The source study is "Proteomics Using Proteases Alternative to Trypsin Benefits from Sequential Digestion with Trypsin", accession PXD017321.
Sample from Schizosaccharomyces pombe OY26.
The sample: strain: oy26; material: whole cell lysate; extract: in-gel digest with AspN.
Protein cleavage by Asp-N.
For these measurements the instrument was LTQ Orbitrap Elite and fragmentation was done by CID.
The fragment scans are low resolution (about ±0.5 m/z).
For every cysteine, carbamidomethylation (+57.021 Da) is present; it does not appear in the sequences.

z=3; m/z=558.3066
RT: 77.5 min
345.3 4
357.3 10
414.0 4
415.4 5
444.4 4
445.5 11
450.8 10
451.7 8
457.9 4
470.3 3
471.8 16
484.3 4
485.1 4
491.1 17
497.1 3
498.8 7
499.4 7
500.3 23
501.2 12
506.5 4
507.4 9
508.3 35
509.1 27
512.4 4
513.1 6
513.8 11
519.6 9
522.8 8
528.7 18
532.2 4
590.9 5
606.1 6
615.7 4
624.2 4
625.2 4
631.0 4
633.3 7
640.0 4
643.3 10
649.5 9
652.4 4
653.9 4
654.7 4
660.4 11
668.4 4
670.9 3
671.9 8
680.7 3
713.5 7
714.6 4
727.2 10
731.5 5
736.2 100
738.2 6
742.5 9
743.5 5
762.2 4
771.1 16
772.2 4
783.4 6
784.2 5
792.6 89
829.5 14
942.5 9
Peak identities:
ion	m/z
y5	445.5
y7 +TN	660.4
y8 +A	731.5
b5	532.2
b8 +IAL	829.5
b9 +L	942.5
b9²⁺	471.8
b10²⁺ +A	507.4
b15²⁺	736.2
b15³⁺	491.1
b16²⁺ +I	792.6
b16³⁺	528.7
y8-H2O²⁺	357.3
b15-H2O²⁺	727.2
b13²⁺ or y7-NH3	643.3
Best candidate: DCAKGIALLATNGGKIA (99%)
PTMs: only the fixed ones
Error: +0.1 ppm
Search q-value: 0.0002
Source protein: Alcohol dehydrogenase 4 (adh4, Q09669)
Location: 145-161
Taxon: Schizosaccharomyces pombe
Observed mass: 1671.898 Da
Order not fixed by the main ion series: D1-G5, I6-L8, T11-N12, G13-K15